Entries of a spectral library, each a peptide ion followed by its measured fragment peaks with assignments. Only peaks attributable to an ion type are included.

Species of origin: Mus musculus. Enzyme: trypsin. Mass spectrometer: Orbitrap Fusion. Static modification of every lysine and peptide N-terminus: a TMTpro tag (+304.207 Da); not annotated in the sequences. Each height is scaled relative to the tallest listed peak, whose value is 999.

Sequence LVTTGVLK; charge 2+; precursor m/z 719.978
305.2155 368 tag ion
390.3050 410 a1
418.2997 999 b1
451.3217 813 y1
517.3682 451 b2
564.4064 460 y2
618.4171 305 b3
776.4846 312 b5
821.5466 191 y5
875.5559 269 b6
1021.6635 162 y7
ID confidence: 0.98

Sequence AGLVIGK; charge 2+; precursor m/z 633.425
270.1821 59 internal GLV
305.2153 246 tag ion
348.2576 210 a1
376.2525 357 b1
433.2743 400 b2
451.3215 249 y1
508.3431 724 y2
518.3638 280 a3
546.3589 816 b3
617.4328 138 a4
621.4274 478 y3
645.4274 999 b4
720.4960 216 y4
730.5176 44 a5
758.5116 351 b5
815.5336 66 b6
890.6016 229 y6
ID confidence: 0.99

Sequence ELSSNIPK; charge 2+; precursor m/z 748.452
305.2150 136 tag ion
434.2585 383 b1
451.3221 113 y1
547.3428 146 b2
548.3744 999 y2
634.3755 88 b3
721.4083 78 b4
807.4542 174 a5
835.4503 546 b5
948.5359 292 b6
ID confidence: 0.95
Next best: EISSNLPK (confidence 0.05)

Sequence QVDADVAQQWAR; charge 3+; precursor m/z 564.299
175.1192 398 y1
246.1574 192 y2
432.2391 240 y3
433.2741 683 b1
560.2952 246 y4
647.3701 703 b3
688.3550 653 y5
718.4108 236 b4
759.3921 552 y6
833.4347 999 b5
ID confidence: 0.99

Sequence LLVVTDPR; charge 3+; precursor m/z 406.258
157.1090 18 y1-H2O
158.0929 29 y1-NH3
175.1195 291 y1
254.1619 35 y2-H2O
255.1460 99 y2-NH3
272.1726 999 y2
305.2155 130 tag ion
390.3048 172 a1
418.2998 501 b1
503.3890 51 a2
531.3840 287 b2
602.4573 16 a3
630.4523 41 b3
ID confidence: 0.98

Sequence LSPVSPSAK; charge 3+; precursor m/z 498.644
157.0975 267 internal SP-CO
159.0768 20 internal SA
167.0819 67 internal SP-H2O
169.1338 41 internal PV-CO
185.0926 169 internal SP
187.1079 24 internal VS
197.1291 35 internal PV
254.1146 59 internal SPS-H2O
266.1509 43 internal SPV-H2O
272.1252 25 internal SPS
284.1616 43 internal SPV
305.2155 186 tag ion
353.7259 126 y4++
390.3049 147 a1
418.2999 412 b1
451.3214 409 y1
477.3369 57 a2
487.3217 426 b2-H2O
505.3323 999 b2
522.3589 368 y2
584.3749 33 b3-H2O
591.3815 42 y3-H2O
602.3901 14 b3
609.3911 655 y3
673.4589 198 a4
701.4540 270 b4
706.4438 166 y4
760.4907 45 a5
770.4752 74 b5-H2O
788.4863 116 b5
793.4760 61 y5
ID confidence: 0.99